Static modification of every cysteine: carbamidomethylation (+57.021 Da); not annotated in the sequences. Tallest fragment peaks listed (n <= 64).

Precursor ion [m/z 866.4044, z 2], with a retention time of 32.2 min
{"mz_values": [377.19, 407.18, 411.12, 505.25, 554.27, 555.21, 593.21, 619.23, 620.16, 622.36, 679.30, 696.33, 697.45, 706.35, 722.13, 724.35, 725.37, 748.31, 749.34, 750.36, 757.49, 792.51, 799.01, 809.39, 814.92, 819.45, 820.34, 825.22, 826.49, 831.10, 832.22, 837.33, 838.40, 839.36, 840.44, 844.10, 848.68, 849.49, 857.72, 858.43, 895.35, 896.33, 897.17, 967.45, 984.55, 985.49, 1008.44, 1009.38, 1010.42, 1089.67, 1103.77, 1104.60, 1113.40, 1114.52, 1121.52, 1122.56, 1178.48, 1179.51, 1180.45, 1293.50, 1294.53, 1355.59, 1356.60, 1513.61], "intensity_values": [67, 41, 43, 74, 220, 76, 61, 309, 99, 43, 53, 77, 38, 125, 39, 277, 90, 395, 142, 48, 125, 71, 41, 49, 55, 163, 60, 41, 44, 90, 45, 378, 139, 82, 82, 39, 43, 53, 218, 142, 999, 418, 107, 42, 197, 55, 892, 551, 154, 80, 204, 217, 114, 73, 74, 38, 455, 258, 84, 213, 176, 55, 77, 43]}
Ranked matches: {"FAGYDGIIFENQSDR": 0.99}
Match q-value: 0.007
Observed mass: 1730.794 Da
Residues the ladder does not order: F1-A2, G3-Y4, S13-R15
Assigned peaks: 377.19 is y3 | 505.25 is y4 | 619.23 is y5 | 748.31 is y6 | 895.35 is y7 | 1008.44 is y8 | 1121.52 is y9 | 1178.48 is y10 | 1293.50 is y11 | 1513.61 is y13 | 757.49 is y13(2+) | 554.27 is b5 | 724.35 is b7 | 837.33 is b8 | 984.55 is b9 | 1113.40 is b10 | 1355.59 is b12 | 1104.60 is y9-NH3 | 593.21 is b6-H2O | 706.35 is b7-H2O | 819.45 is b8-H2O | 411.12 is a4 | 696.33 is a7 | 809.39 is a8 | 555.21 is b5 isotope | 620.16 is y5 isotope | 725.37 is b7 isotope | 749.34 is y6 isotope | 820.34 is b8-H2O isotope | 838.40 is b8 isotope | 896.33 is y7 isotope | 985.49 is b9 isotope | 1009.38 is y8 isotope | 1114.52 is b10 isotope | 1122.56 is y9 isotope | 1179.51 is y10 isotope | 1294.53 is y11 isotope

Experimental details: Material from Eubacterium limosum was analysed. Recorded for this sample: strain: ATCC 8486; genome: CP019962.1; material: cells; treatment: gamma-butyrobetaine as growth substrate; dose: 50 mM; medium: defined anaerobic low salt medium. Digest: trypsin. Recorded on Orbitrap Fusion. Low-resolution MS/MS; allow 0.5 m/z on fragment masses.